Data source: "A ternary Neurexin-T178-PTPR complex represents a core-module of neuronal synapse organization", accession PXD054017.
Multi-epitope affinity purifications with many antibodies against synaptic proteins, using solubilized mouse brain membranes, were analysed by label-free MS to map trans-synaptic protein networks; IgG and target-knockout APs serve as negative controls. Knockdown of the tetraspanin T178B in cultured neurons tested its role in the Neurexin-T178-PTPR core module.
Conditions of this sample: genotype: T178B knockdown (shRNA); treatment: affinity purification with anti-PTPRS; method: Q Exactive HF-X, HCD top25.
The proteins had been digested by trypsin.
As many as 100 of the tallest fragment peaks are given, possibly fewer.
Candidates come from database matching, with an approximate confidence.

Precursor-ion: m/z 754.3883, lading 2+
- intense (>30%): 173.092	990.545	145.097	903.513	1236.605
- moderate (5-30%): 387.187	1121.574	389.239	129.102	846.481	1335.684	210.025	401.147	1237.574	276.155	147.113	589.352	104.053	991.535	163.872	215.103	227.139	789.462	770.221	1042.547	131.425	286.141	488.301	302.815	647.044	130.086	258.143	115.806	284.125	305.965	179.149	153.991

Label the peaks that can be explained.
immonium M	104.053
y_1-H2O	129.102
y_1-NH3	130.086
a_2	145.097
y_1	147.113
b_2	173.092
int VD	215.103
y_2-H2O	258.143
y_2	276.155
int AVD	286.141
b_4	387.187
y_3	389.239
y_4	488.301
y_5	589.352
y_7	789.462
y_8	846.481
y_9	903.513
y_10	990.545
y_11	1121.574
y_12	1236.605
y_13	1335.684

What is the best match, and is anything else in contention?
- TAVDMSGGTVTVLEK [99%]

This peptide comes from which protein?
Neurotrophic factor BDNF precursor form (Bdnf, P21237, Mus musculus), residues 157 to 171 (not unique: other genes encoding it, 3).